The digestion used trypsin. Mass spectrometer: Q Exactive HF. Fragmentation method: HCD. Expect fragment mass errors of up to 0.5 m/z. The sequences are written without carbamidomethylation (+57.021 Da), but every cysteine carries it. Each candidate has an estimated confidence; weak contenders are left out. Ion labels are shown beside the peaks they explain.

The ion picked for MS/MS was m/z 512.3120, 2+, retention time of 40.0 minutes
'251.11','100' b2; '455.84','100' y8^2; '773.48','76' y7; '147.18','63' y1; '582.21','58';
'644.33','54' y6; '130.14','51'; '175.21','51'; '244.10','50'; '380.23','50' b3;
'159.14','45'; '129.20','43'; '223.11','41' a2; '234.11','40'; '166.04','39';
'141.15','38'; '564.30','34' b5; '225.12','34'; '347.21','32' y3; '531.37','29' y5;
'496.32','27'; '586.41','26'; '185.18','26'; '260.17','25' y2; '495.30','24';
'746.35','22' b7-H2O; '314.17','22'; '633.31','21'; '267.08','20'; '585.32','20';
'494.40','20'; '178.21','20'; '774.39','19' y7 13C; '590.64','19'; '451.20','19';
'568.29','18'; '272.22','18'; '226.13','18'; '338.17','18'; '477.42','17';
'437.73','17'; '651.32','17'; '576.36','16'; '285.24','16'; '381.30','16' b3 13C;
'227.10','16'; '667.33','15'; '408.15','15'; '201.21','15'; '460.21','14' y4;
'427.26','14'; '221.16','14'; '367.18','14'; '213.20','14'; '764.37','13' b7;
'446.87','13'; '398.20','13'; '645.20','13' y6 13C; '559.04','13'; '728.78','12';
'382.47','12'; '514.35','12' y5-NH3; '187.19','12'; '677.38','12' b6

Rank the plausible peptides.
LHEIALSIK, very strong, 99%

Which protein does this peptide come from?
ATP-dependent RNA helicase A (DHX9, Q08211), residues 798 to 806.